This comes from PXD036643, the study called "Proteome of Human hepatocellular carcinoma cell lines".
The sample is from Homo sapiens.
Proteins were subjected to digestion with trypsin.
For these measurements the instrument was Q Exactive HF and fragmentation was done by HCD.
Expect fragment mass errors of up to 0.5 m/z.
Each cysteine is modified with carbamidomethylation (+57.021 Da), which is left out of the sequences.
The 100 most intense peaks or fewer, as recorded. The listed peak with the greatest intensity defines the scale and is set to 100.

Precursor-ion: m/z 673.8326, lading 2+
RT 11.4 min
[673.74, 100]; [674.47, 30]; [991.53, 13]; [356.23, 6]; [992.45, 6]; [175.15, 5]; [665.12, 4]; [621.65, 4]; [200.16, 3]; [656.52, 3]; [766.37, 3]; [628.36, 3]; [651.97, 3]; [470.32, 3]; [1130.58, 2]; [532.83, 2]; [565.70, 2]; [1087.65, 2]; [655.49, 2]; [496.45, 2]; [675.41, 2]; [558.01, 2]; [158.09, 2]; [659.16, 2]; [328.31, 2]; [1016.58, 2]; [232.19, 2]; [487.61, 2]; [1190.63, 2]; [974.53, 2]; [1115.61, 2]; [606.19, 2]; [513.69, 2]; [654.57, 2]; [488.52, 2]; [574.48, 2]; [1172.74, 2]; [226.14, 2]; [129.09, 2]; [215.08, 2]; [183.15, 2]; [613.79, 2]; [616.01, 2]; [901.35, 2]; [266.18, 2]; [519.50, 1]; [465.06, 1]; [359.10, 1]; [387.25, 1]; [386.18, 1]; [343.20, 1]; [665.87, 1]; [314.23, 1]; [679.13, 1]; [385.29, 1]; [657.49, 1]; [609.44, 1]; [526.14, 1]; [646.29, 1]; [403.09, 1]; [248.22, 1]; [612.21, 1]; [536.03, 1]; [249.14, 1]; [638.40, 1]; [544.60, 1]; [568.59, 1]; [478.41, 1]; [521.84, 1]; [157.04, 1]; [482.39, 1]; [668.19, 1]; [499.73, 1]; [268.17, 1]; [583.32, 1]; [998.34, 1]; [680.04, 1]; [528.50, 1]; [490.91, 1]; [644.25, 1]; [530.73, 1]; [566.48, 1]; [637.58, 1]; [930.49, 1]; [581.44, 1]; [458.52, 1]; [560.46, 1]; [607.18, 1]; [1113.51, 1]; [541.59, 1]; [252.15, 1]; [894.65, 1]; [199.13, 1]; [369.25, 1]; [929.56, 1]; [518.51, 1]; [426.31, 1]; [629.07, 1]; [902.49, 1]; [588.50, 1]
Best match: AQRPQSCTSVGR (very high)
Mods: only the fixed ones
Chemical formula: C52H91N21O19S
Mass error: -1.1 ppm
Intensity explained: 20%
Bond coverage: 8 of 11
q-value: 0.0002
Source protein: G2 and S phase-expressed protein 1 (GTSE1, Q9NYZ3)
Location: 491-502
Assigned peaks:
m/z 991.53: y9
m/z 356.23: b3
m/z 992.45: y9 isotope
m/z 175.15: y1
m/z 665.12: parent-H2O^2
m/z 200.16: b2
m/z 766.37: y7
m/z 1130.58: y10-NH3
m/z 496.45: y9^2
m/z 158.09: y1-NH3
m/z 328.31: a3
m/z 1016.58: b9
m/z 232.19: y2
m/z 1115.61: b10
m/z 574.48: y10^2
m/z 183.15: b2-NH3
m/z 314.23: y3-NH3
m/z 638.40: y11^2
m/z 581.44: b5
m/z 929.56: b8